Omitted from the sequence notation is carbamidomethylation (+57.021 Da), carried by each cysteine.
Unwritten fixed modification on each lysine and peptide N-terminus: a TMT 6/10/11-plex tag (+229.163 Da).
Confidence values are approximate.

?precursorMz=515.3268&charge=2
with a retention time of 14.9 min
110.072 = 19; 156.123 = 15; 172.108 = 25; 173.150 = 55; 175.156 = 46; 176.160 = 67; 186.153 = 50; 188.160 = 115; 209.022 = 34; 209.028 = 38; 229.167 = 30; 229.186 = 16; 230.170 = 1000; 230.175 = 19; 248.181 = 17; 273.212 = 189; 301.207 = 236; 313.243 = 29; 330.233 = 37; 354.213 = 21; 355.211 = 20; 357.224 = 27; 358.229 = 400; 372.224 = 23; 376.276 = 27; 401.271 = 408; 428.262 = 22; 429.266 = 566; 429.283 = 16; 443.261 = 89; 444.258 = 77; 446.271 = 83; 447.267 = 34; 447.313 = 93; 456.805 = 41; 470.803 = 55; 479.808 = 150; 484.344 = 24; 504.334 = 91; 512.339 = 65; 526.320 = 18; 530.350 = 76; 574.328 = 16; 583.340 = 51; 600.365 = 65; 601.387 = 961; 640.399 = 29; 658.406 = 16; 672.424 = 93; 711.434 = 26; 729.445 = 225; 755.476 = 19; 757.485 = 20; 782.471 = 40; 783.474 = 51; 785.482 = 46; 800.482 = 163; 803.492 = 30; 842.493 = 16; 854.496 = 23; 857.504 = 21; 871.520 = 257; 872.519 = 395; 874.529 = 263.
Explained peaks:
| m/z | ion |
|---|---|
| 230.170 | whole tag |
| 273.212 | a1 |
| 301.207 | b1 |
| 330.233 | a2 |
| 358.229 | b2 |
| 401.271 | a3 |
| 429.266 | b3 |
| 447.313 | y2 |
| 470.803 | b6(2+) |
| 504.334 | y3 |
| 512.339 | int. PGK |
| 526.320 | b4 |
| 583.340 | b5 |
| 601.387 | y4 |
| 672.424 | y5 |
| 729.445 | y6 |
Proposed peptide: AGAPGKA [99%]
Mods: only the fixed ones
Calculated monoisotopic mass: 1028.6384 Da
Matched intensity: 62%
Cleavages seen: 6 of 6
Organism: Homo sapiens
Neutral mass: 1028.639 Da

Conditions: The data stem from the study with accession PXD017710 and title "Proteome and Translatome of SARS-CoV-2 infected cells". The biological material was derived from Homo sapiens. Recorded for this sample: run type: fraction series; material: cells; fraction: 5. The peptides result from digestion with trypsin. Acquired on Q Exactive HF with HCD.